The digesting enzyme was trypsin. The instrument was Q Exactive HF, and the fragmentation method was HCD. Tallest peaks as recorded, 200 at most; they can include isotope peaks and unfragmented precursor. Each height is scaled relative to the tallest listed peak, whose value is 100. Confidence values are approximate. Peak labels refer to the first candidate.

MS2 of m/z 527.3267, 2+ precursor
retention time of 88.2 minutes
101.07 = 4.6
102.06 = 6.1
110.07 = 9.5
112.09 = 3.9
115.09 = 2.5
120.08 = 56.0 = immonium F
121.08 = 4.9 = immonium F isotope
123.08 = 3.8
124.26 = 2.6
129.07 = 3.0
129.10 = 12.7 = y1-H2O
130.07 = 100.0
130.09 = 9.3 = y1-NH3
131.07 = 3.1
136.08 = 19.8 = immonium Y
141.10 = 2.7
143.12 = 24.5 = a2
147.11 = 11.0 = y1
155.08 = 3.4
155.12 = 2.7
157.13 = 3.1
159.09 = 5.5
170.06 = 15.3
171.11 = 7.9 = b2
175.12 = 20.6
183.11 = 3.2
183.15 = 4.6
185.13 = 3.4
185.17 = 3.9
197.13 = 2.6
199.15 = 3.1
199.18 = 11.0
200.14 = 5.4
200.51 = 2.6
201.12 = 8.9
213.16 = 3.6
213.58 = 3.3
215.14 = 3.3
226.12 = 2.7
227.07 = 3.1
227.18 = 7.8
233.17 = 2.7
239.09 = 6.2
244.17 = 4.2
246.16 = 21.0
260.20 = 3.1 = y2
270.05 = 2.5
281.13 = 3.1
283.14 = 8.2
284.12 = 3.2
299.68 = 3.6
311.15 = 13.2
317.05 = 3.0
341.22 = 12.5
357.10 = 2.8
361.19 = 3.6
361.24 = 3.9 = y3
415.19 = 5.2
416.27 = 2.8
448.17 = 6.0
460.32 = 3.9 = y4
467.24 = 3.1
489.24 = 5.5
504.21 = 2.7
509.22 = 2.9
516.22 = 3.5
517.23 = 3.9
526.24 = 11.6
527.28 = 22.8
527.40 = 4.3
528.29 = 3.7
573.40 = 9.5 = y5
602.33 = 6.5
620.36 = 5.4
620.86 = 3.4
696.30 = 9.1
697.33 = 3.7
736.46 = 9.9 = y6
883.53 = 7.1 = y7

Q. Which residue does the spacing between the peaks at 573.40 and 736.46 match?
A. The spacing of 163.06 matches tyrosine (Y), whose residue mass is 163.06.

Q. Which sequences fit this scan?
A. {"GLFYLVTIK": "confident, 99%"}

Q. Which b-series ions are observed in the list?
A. b2.